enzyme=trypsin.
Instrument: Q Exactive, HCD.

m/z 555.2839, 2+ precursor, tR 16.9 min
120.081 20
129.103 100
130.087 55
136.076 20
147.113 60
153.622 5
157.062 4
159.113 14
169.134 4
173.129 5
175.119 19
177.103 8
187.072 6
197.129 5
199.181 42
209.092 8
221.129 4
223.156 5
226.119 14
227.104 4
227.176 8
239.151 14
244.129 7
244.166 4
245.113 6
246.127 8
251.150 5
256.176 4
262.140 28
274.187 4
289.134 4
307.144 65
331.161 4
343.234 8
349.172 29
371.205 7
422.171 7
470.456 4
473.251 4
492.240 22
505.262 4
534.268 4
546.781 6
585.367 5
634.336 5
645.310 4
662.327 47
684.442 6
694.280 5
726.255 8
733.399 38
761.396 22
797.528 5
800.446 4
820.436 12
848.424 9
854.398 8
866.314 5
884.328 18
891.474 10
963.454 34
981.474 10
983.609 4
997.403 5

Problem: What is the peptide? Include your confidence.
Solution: VRDFSGVSDK [firm]

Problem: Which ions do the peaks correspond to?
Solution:
Imm-F 120.081
y1-H2O 129.103
y1-NH3 130.087
y1 147.113
b2-NH3 239.151
y2-H2O 244.129
y2-NH3 245.113
b2 256.176
y2 262.140
y3-H2O 331.161
y3 349.172
b3 371.205
y5 505.262
a6 634.336
b6 662.327
a7 733.399
b7 761.396
a8 820.436
b8 848.424
y8 854.398
b9 963.454

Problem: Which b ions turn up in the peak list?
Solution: b2, b3, b6, b7, b8 and b9.